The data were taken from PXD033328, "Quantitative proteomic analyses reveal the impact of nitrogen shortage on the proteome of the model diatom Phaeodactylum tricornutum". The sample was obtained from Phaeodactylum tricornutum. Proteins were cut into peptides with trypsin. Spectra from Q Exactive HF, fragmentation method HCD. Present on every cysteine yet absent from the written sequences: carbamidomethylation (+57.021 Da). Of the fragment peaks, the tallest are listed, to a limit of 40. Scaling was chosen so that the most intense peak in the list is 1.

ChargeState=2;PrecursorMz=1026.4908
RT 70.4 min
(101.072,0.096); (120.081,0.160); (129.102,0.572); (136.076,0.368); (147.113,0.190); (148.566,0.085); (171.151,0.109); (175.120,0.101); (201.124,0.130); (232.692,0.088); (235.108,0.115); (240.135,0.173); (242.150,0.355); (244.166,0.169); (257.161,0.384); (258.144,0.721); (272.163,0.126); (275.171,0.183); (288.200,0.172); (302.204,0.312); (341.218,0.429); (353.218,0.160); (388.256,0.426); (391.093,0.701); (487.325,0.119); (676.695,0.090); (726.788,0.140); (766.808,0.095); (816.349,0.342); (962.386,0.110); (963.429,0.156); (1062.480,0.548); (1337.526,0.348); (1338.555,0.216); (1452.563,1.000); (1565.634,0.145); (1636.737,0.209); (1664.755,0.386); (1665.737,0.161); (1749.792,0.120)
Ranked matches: {"DSGGLRDDFVCDDIVLQK": "99%"}
Matched intensity: 70% | Bond coverage: 9 of 17 | Protein match: NAD-dependent epimerase/dehydratase domain-containing protein (PTTT1_LOCUS32339, A0A8J9S9U8) | Protein positions: 330-347 | Stretches of unproven order: D1-D8, C11-D12
Ions assigned: immonium Q = 101.072, immonium F = 120.081, y(1)-H2O = 129.102, y(1) = 147.113, internal LQ = 242.150, y(2)-H2O = 257.161, y(2)-NH3 = 258.144, y(2) = 275.171, internal VLQ = 341.218, y(3) = 388.256, internal CDD = 391.093, y(4) = 487.325, b(13)++ = 726.788, b(8) = 816.349, b(9) = 963.429, b(10) = 1062.480, b(12) = 1337.526, b(13) = 1452.563, b(14) = 1565.634, b(15) = 1664.755